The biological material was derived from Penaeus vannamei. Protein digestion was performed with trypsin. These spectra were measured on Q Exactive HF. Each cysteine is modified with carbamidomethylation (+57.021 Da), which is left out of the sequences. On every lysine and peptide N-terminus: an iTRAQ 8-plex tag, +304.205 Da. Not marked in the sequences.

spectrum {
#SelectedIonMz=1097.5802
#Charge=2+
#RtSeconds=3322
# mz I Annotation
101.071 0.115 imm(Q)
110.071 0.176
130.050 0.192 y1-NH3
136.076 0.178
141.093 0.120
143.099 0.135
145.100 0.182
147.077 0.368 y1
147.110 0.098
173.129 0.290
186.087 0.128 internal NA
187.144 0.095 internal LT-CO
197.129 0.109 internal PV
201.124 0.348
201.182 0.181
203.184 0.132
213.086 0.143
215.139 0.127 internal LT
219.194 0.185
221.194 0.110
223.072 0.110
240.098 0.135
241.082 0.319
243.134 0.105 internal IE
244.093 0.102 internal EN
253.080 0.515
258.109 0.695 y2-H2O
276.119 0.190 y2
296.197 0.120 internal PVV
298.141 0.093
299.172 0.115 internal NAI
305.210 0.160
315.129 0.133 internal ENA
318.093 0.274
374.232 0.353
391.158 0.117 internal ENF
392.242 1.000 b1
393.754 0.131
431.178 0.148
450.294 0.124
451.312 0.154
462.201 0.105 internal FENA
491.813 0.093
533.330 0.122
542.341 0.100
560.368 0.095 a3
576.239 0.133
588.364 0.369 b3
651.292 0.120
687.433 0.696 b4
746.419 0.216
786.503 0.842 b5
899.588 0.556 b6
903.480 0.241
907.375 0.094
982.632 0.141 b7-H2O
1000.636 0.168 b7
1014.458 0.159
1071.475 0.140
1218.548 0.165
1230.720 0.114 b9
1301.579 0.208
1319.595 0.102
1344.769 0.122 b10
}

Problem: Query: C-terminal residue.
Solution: The residue is glutamine (Q).

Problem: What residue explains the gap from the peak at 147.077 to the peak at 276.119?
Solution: Gap 129.042: glutamate (E), residue mass 129.043.

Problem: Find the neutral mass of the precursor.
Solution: In daltons, 2193.146, from (m/z − 1.00728) × 2.

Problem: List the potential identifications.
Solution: SPVVVLTTENFENAIEQ
Chance of being right: 99%

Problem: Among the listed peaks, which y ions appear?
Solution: y1 and y2.

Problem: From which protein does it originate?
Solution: Protein disulfide isomerase 1 (C7M84_020928, A0A3R7QZU0), residues 271 to 287.

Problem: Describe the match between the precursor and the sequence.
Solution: We calculate m/z 1097.5809, so the error is -0.6 ppm.

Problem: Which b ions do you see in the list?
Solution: b1, b3, b4, b5, b6, b7, b9 and b10.